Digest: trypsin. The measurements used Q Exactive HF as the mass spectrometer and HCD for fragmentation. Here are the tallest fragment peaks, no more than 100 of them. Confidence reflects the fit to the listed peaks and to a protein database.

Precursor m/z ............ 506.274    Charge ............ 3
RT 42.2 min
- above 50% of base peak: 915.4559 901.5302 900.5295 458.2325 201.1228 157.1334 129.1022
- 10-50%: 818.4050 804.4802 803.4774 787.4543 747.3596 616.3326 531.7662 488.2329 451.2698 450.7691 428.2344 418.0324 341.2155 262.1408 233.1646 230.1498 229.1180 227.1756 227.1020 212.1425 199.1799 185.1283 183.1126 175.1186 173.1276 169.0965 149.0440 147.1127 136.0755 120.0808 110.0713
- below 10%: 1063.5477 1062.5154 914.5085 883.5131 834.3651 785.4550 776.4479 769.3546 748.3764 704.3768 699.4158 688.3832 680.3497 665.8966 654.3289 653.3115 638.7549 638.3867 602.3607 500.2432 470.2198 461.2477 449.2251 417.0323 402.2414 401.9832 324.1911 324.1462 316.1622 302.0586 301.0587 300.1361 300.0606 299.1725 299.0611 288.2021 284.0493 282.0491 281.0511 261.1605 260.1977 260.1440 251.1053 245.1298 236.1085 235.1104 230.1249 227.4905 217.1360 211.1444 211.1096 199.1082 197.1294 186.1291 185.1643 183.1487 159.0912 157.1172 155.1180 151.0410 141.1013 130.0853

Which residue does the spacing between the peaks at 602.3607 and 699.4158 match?
The spacing comes out at 97.0551. That corresponds to proline (P), residue mass 97.0528.

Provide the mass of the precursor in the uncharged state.
That works out to 1515.800 Da: (m/z − 1.00728) × 3.

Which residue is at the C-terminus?
Lysine (K).

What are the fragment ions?
147.1127: y1; 262.1408: y2; 488.2329: y4; 616.3326: y5; 747.3596: y6; 818.4050: y7; 915.4559: y8; 458.2325: y8++; 1062.5154: y9; 531.7662: y9++; 229.1180: b2; 602.3607: b5; 699.4158: b6; 129.1022: y1-H2O; 130.0853: y1-NH3; 470.2198: y4-H2O; 236.1085: y4-NH3++; 449.2251: y8-H2O++; 211.1096: b2-H2O; 324.1911: b3-H2O; 201.1228: a2; 300.1361: internal PAM; 316.1622: internal FPA; 428.2344: internal PAMK; 654.3289: internal PAMKPE; 120.0808: immonium F

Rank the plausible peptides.
EVLLFPAMKPEDK
Assignment confidence: high, 99%

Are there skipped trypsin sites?
No site was missed.

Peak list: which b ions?
b2, b5 and b6.